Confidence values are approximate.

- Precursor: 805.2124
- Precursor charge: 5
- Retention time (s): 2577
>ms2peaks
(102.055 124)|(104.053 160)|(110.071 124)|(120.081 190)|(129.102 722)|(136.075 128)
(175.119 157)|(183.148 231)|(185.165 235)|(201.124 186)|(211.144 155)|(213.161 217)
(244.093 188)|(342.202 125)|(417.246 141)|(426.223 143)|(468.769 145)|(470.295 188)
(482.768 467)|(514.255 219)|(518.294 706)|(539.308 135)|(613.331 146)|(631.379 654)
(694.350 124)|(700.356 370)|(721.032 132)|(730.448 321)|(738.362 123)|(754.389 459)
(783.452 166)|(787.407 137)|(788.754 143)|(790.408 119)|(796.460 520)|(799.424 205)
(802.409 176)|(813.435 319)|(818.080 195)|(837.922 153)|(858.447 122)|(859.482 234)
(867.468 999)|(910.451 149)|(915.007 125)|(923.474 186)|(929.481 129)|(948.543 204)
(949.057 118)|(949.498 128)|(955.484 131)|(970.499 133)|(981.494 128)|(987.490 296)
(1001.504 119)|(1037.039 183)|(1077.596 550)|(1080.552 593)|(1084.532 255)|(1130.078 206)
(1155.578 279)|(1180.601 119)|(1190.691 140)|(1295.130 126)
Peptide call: LFEHGGIIPIINENDTVSVEELKFGDNDILSVHMAR (confidence 0.99)
Elemental formula: C178H281N47O57S | Precursor mass error: +0.0 ppm | Share of listed intensity explained: 55% | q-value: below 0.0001 | Protein: Glutamate 5-kinase (proB, B2UNZ7) | Order taken from the database: L1-I7, N12-E13, N14-D15, L22-D26, N27-I29, H33-A35
Annotated peaks: 102.06 -> E immonium; 104.05 -> M immonium; 110.07 -> H immonium; 120.08 -> F immonium; 175.12 -> y1; 183.15 -> int(IP-CO); 201.12 -> int(TV); 211.14 -> int(IP); 244.09 -> int(NE); 342.20 -> int(DIL); 482.77 -> b9++; 514.26 -> y4; 518.29 -> int(ELKF); 539.31 -> b10++; 613.33 -> y5; 700.36 -> y6; 754.39 -> b7; 787.41 -> y21+++; 813.44 -> y7; 858.45 -> y15++; 867.47 -> b8; 923.47 -> b17-NH3++; 987.49 -> y17++; 1037.04 -> y18++; 1077.60 -> b10; 1080.55 -> y19++; 1130.08 -> y20++; 1155.58 -> y10; 1180.60 -> y21++; 1190.69 -> b11; 1295.13 -> y23++

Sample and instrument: The biological source of the sample is Akkermansia muciniphila ATCC BAA-835. Sample details: strain: MucT (ATCC BAA-835); material: cells; medium: basal medium; treatment: vehicle control; time: 12 h. Peptides were generated by digestion with trypsin. Note that the data were acquired on Orbitrap Exploris 480 with HCD fragmentation.